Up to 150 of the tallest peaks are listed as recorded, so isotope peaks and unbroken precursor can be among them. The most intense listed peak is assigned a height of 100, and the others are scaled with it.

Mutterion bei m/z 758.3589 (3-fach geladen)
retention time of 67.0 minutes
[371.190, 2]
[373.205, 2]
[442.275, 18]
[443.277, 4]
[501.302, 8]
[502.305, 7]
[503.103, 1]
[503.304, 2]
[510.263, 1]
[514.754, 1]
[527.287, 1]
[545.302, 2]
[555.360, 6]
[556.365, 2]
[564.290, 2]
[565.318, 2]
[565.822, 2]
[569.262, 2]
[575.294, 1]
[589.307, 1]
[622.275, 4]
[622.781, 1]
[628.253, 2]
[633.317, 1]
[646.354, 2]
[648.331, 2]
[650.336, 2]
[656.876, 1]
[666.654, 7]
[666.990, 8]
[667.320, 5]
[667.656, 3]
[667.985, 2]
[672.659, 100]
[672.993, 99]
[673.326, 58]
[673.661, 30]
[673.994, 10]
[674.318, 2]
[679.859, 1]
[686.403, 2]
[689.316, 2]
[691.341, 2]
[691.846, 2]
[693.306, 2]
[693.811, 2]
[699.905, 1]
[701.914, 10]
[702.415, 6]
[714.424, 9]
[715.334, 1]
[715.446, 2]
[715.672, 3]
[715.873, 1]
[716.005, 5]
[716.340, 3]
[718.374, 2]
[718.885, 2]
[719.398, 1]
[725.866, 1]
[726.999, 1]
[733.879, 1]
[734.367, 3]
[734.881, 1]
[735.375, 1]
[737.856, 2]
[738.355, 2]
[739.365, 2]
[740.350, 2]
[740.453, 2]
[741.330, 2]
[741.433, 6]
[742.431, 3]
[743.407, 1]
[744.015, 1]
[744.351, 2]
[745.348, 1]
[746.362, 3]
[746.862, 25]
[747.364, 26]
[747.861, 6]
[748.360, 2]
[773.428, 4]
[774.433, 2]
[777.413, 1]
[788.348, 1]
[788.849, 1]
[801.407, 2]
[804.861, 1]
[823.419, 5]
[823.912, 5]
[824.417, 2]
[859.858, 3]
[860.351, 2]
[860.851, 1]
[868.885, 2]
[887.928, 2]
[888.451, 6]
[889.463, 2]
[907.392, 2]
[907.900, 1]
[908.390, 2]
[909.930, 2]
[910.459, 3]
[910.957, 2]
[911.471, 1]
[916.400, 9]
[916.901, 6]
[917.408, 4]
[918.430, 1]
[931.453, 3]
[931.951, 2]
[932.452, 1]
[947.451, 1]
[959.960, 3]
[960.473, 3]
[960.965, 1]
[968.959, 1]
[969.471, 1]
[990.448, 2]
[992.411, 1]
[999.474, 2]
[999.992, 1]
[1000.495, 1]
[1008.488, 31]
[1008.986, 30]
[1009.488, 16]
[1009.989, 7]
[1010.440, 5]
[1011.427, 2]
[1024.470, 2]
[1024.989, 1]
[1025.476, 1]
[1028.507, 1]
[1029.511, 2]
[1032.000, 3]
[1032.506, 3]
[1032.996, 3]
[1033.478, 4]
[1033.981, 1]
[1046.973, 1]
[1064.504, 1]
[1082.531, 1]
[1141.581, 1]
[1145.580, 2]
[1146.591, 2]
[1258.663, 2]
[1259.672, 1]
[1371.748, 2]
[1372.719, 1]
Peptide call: AGEPGSESEANDKLDSMIPLGR (confidence 0.99)
Formula: C93H153N27O37S
Mass error: -4.1 ppm
Share of listed intensity explained: 61%
Stretches of unproven order: A1-G2, S8-A10, N11-D12, K13-L14, P19-R22
Fragment matches: y4 = 442.275, y5 = 555.360, y6 = 686.403, y7 = 773.428, y8 = 888.451, y10^2 = 565.318, y12^2 = 679.859, y15^2 = 823.419, y16^2 = 887.928, y17^2 = 931.453, y18^2 = 959.960, y19^2 = 1008.488, y19^3 = 672.659, y20^3 = 715.672, b7 = 628.253, b14^2 = 693.306, b17^2 = 859.858, b18^2 = 916.400, y19-H2O^2 = 999.474, y19-NH3^2 = 999.992, y20-NH3^2 = 1064.504, b18-H2O^2 = 907.392, y4+i = 443.277, y5+i = 556.365, y10^2+i = 565.822, y19^3+i = 672.993, y19^3+2i = 673.326, y19^3+3i = 673.661, b14^2+i = 693.811, y20^3+i = 716.005, y20^3+2i = 716.340, y7+i = 774.433, b18-H2O^2+i = 907.900, b18^2+i = 916.901, b18^2+2i = 917.408, y17^2+i = 931.951, y17^2+2i = 932.452, y19-NH3^2+i = 1000.495, y19^2+i = 1008.986, y19^2+2i = 1009.488, y19^2+3i = 1009.989

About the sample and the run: enzyme=trypsin. Instrument = LTQ Orbitrap Velos; fragmentation = CID.